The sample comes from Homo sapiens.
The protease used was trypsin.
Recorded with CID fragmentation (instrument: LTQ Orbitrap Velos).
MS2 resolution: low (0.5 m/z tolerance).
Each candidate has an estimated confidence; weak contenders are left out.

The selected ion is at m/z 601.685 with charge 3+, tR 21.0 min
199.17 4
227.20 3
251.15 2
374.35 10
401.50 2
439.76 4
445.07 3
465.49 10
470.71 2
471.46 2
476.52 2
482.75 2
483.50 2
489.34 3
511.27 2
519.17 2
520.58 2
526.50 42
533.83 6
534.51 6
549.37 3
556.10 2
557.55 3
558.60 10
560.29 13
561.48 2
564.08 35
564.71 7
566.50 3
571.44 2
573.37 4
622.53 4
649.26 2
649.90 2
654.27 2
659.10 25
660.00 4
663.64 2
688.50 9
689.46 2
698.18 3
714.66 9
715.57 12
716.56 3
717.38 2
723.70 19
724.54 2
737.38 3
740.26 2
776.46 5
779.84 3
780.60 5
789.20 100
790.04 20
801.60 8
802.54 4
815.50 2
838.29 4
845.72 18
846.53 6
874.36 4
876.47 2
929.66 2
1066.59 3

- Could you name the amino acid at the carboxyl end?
  R, arginine.

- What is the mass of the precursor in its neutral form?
  Subtract 1.00728 from the m/z and multiply the result by 3: 1802.033 Da.

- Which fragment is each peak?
  m/z 199.17: a(2)
m/z 227.20: b(2)
m/z 374.35: y(3)
m/z 401.50: y(7)^2
m/z 465.49: y(8)^2
m/z 489.34: y(4)
m/z 526.50: y(13)^3
m/z 533.83: y(9)^2
m/z 558.60: b(9)^2
m/z 560.29: y(5)
m/z 561.48: y(5) iso1
m/z 564.08: y(14)^3
m/z 622.53: b(10)^2
m/z 659.10: y(11)^2
m/z 688.50: y(6)
m/z 689.46: y(6) iso1
m/z 714.66: y(12)-18^2
m/z 715.57: b(12)^2
m/z 723.70: y(12)^2
m/z 737.38: b(6)
m/z 789.20: y(13)^2
m/z 801.60: y(7)
m/z 802.54: y(7) iso1
m/z 845.72: y(14)^2
m/z 929.66: y(8)
m/z 1066.59: y(9)

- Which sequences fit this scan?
  ILMEHIHKLKADKAR (confident)

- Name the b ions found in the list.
  b2, b6, b9, b10 and b12.

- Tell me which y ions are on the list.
  y3, y4, y5, y6, y7, y8, y9, y11, y12, y13 and y14.

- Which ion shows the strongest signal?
  For m/z 789.20, the assignment is y(13)^2: the last 13 residues (MEHIHKLKADKAR), charge 2+.

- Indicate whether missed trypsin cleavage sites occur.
  3, on the C-terminal side of K8, K10 and K13.